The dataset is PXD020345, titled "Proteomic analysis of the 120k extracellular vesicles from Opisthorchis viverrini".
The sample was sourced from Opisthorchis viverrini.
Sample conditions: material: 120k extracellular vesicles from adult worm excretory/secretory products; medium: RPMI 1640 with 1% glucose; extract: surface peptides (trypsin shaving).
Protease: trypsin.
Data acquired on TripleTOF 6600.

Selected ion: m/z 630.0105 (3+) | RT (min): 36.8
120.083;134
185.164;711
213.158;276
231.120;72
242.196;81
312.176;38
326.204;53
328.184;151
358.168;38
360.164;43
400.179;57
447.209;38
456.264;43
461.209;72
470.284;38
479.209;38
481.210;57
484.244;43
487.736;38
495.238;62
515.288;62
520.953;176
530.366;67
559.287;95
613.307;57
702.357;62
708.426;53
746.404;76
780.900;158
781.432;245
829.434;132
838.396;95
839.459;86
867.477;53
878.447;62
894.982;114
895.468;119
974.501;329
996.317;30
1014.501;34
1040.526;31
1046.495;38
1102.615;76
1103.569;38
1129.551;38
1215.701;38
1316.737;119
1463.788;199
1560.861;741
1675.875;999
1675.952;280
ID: VIDPFTIKPMDTELLR - 0.99
Modifications: none; Molecular formula: C86H142N20O25S; Precursor error: -4.2 ppm; Bond coverage: 8 of 15; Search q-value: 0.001; Measured neutral mass: 1887.010 Da; Order taken from the database: T6-I7, P9-M10, D11-R16
Ions assigned: y14+ = 1675.88 | y13+ = 1560.86 | a2+ = 185.16 | y8+ = 974.50 | b2+ = 213.16 | y12+ = 1463.79 | y13+++ = 520.95 | b3+ = 328.18 | imm. F = 120.08 | y14-H2O++ = 829.43 | y11+ = 1316.74 | y15++ = 894.98 | y6+ = 746.40 | y9+ = 1102.62